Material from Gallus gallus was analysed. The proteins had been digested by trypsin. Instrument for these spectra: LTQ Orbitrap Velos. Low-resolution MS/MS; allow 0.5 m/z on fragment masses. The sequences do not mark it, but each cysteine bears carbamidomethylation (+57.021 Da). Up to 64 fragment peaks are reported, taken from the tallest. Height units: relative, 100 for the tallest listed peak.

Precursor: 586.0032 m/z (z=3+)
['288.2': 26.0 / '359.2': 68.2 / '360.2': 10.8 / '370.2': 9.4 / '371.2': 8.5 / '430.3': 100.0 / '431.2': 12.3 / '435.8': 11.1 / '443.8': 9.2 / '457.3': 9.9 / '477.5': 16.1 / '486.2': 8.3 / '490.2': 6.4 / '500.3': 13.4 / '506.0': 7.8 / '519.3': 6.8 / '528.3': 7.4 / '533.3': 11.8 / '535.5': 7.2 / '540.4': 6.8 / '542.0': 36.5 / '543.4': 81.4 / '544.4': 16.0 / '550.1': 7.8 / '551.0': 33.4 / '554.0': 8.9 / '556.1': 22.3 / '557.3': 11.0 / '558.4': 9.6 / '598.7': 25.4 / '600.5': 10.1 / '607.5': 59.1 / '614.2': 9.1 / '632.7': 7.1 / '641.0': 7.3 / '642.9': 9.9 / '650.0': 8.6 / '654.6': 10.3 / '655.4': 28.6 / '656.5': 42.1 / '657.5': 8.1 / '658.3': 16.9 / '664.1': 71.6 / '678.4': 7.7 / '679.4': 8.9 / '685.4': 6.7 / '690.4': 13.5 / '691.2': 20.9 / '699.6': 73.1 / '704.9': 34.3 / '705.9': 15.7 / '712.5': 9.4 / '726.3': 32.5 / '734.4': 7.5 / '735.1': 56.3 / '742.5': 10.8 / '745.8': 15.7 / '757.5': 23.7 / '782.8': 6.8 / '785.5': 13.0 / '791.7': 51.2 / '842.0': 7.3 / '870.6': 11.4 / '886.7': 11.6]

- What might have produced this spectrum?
  KQENSAVITELLAALR
Reliability: high, 99%

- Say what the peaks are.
  m/z 288.2: y2
m/z 359.2: y3
m/z 360.2: y3 isotope
m/z 430.3: y4
m/z 431.2: y4 isotope
m/z 435.8: b8 2+
m/z 443.8: y8 2+
m/z 486.2: b9 2+
m/z 500.3: b4
m/z 542.0: b10-H2O 2+
m/z 543.4: y5
m/z 544.4: y5 isotope
m/z 550.1: y10 2+
m/z 551.0: b10 2+
m/z 607.5: b11 2+
m/z 656.5: y6
m/z 657.5: y6 isotope
m/z 658.3: b6
m/z 664.1: b12 2+
m/z 690.4: b13-H2O 2+
m/z 699.6: b13 2+
m/z 735.1: b14 2+
m/z 757.5: b7
m/z 785.5: y7
m/z 791.7: b15 2+
m/z 886.7: y8